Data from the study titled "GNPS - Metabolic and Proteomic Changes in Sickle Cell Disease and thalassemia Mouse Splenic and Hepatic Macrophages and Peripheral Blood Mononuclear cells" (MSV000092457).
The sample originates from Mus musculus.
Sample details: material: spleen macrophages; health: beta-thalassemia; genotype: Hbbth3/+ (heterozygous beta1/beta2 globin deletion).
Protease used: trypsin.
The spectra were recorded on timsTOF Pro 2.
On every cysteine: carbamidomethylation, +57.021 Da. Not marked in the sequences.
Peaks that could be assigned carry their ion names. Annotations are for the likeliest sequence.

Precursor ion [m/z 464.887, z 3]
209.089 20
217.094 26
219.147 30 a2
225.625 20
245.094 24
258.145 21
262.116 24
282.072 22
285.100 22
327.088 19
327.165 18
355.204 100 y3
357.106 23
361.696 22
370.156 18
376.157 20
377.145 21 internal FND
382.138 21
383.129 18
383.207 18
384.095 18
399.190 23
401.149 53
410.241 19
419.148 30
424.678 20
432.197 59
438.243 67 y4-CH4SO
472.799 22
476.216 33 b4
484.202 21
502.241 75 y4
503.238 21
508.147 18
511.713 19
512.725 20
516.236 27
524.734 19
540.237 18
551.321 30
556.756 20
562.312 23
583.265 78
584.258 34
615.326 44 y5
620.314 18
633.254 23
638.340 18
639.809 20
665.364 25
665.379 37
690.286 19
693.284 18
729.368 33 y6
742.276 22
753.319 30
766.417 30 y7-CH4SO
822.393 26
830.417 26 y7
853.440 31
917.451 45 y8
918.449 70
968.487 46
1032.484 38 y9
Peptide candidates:
* VFNDSTNIM(+15.99)HAK [0.99]
Chemical formula: C59H93N17O20S
Theoretical neutral mass: 1391.6503 Da
Explained intensity: 29%
Organism: Mus musculus
Neutral mass: 1391.639 Da